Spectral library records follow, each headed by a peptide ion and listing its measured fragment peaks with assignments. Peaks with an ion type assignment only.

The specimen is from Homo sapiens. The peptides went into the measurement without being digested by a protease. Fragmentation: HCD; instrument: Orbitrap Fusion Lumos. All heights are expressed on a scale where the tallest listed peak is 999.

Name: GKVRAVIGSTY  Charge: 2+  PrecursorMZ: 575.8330
136.076 405 imm. Y
161.092 56 internal ST-CO
171.076 101 internal ST-H2O
171.113 66 internal AV
182.081 739 y1
186.124 172 b2
189.087 147 internal ST
265.118 295 y2-H2O
283.129 862 y2
362.746 94 b7^2
370.162 58 y3
391.258 63 b8^2
409.172 145 y4-H2O
425.767 143 b9-H2O^2
434.772 160 b9^2
441.292 61 b4
476.290 357 b10-H2O^2
485.296 179 b10^2
512.331 75 b5
540.267 108 y5
583.405 115 a6
611.399 524 b6
696.487 232 a7
724.484 999 b7
781.506 704 b8
840.544 234 a9
850.526 573 b9-H2O
866.475 110 y8
868.536 832 b9
941.587 177 a10
951.573 358 b10-H2O
965.542 203 y9
969.584 494 b10
Conf.: 0.99

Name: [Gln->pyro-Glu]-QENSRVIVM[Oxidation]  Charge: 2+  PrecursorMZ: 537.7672
166.053 999 y1
201.124 141 y2-CH4SO
265.122 491 y2
505.767 141 parent-CH4SO^2
581.233 50 b5-NH3
598.258 237 b5
669.336 118 a6
697.327 366 b6
720.408 52 y6
782.414 378 a7
793.384 50 b7-NH3
810.411 977 b7
881.486 465 a8
892.455 50 b8-NH3
909.480 801 b8
Conf.: 0.99

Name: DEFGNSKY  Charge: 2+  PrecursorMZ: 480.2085
120.081 733 imm. F
136.076 196 imm. Y
182.081 99 y1
217.082 999 a2
245.077 599 b2
310.176 147 y2
358.176 83 y6^2
397.207 118 y3
406.174 126 internal FGNS
511.253 81 y4
551.248 74 y5-NH3
568.273 473 y5
715.342 605 y6
Conf.: 0.99

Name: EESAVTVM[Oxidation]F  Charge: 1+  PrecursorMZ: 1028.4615
166.087 133 y1
249.124 326 y2-CH4SO
254.151 129 internal AVT-H2O
258.145 111 internal SAV
259.092 216 b2
272.160 87 internal AVT
295.110 91 y2-H2O
313.122 999 y2
346.124 164 b3
348.159 301 internal TVM[Oxidation]
359.193 99 internal SAVT
399.152 572 b4-H2O
412.190 171 y3
417.161 220 b4
449.239 103 y4-CH4SO
488.235 99 a5
498.219 82 b5-H2O
513.239 105 y4
516.232 105 b5
599.268 580 b6-H2O
617.278 131 b6
698.340 82 b7-H2O
Conf.: 0.99

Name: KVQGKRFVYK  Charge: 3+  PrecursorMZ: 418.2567
120.081 136 imm. F
129.102 999 y1-H2O
130.086 269 y1-NH3
136.076 213 imm. Y
147.113 283 y1
310.177 118 y2
412.582 301 parent-NH3^3
472.298 161 b8^2
504.789 277 y8-NH3^2
513.299 203 y8^2
562.831 465 y9^2
897.527 192 y7
Conf.: 0.99